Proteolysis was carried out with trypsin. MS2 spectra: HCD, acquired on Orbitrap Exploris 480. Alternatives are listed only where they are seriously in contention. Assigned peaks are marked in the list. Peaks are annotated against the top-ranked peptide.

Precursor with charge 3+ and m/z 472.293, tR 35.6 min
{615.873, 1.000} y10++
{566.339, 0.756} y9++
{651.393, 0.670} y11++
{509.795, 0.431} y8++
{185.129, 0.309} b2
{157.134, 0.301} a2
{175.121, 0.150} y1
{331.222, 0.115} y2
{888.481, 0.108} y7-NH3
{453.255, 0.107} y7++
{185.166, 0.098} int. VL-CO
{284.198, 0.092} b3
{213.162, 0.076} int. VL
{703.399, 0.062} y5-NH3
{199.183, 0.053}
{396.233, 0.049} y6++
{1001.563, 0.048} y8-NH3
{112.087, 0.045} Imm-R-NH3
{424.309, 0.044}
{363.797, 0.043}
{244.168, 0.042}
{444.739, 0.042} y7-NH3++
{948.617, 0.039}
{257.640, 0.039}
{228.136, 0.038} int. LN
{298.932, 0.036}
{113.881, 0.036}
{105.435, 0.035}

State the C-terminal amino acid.
R, that is, arginine.

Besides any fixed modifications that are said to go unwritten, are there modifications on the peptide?
None.

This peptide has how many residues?
Peptide length = 12 residues.

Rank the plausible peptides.
1. LAVLLNAFLERR (confidence 99%)

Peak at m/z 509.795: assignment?
Peak m/z 509.795 -> y8++: the last 8 residues (LNAFLERR), charge 2+.

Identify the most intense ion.
Peak m/z 615.873 -> y10++: the last 10 residues (VLLNAFLERR), charge 2+.